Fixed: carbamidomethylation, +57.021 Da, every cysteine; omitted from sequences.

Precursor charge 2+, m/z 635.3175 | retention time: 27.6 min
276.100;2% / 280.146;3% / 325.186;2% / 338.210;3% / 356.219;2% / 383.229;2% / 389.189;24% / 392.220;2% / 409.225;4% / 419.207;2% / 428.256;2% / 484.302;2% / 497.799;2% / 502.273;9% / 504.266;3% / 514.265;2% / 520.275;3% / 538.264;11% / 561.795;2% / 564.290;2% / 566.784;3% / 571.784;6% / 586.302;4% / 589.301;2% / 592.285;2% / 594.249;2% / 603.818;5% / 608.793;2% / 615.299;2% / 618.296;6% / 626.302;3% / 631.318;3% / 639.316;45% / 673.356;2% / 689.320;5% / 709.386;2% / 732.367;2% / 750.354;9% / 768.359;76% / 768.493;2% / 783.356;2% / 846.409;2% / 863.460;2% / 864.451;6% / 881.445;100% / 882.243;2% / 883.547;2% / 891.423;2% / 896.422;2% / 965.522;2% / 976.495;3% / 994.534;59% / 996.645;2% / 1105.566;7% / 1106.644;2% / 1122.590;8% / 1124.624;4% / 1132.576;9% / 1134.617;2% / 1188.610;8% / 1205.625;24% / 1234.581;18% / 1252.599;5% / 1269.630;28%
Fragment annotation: 409.225 -> y3; 538.264 -> y4; 639.316 -> y5; 768.359 -> y6; 881.445 -> y7; 994.534 -> y8; 1122.590 -> y9; 561.795 -> y9++; 389.189 -> b3; 502.273 -> b4; 631.318 -> b5; 732.367 -> b6; 750.354 -> y6-H2O; 1105.566 -> y9-NH3; 1269.630 -> p; 338.210 -> internal LLE-H2O; 356.219 -> internal LLE
Likeliest peptide: M[+15.9949]QLLETEFSR - 0.99
Precursor mass error: +10.5 ppm
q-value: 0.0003
From protein: Mitotic spindle assembly checkpoint protein MAD1 (Mad1l1, Q9WTX8)
Position in protein: 674-683
Taxon: Mus musculus
Stretches of unproven order: F8-R10

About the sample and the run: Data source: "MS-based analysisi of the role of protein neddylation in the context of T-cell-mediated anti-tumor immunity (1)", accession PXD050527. Species sampled: Mus musculus. The study asks how protein neddylation (NEDD8 conjugation, dependent on NAE1) shapes CD8+ T-cell anti-tumor function. Proteomes of activated NAE1-knockout CD8+ T cells and of CD8+ T cells treated with the neddylation inhibitor MLN4924 were compared with controls, and NEDD8 interactors were examined. Conditions of this sample: extract: SDS-PAGE lane, in-gel tryptic digest. Digestion of the proteins employed trypsin. The spectra were recorded on timsTOF Pro.